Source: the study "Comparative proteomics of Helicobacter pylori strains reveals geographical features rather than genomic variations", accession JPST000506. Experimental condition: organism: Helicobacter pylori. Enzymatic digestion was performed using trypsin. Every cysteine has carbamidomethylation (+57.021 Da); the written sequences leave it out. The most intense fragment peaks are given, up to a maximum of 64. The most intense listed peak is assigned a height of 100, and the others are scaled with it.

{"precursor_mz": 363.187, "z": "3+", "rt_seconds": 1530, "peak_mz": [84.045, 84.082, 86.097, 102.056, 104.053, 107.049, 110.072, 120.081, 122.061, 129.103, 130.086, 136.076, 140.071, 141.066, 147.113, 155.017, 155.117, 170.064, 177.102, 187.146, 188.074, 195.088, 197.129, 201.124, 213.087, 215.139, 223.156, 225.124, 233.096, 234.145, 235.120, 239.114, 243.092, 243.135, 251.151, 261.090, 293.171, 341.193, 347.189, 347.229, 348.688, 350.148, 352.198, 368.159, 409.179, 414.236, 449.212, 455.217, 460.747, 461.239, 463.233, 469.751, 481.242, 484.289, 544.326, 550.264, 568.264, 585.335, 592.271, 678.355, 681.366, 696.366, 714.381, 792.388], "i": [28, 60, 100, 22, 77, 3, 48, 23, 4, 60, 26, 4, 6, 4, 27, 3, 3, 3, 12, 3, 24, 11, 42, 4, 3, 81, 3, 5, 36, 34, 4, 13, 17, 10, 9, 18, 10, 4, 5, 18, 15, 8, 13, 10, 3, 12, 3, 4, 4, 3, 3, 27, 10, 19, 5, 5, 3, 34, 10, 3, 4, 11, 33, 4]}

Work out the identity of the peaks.
y1 +K at 147.11, y2 +S at 234.15, y3 +L at 347.23, y4 +H at 484.29, y5 +T at 585.34, y5 2+ at 293.17, y6 +E at 714.38, y7 2+ +L at 414.24, b2 +ME at 261.09, y1-H2O at 129.10, y1-NH3 at 130.09, y6-H2O at 696.37, y6-H2O 2+ at 348.69, y8-H2O 2+ at 469.75, a2 at 233.10, LS internal at 201.12, EL-CO internal at 215.14, HL-CO internal at 223.16, EL-H2O internal at 225.12, TH internal at 239.11, EL internal at 243.14, HL internal at 251.15, ETH-H2O internal at 350.15, THL internal at 352.20, ETH internal at 368.16, LETH internal at 481.24, immonium E-H2O at 84.05, immonium K-NH3 at 84.08, immonium L/I at 86.10, immonium E at 102.06, immonium M at 104.05, immonium H at 110.07

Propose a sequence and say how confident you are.
MELETHLSK [secure, 99%]

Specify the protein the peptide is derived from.
Glutamyl-tRNA reductase (hemA, P56125, Helicobacter pylori), residues 1 to 9.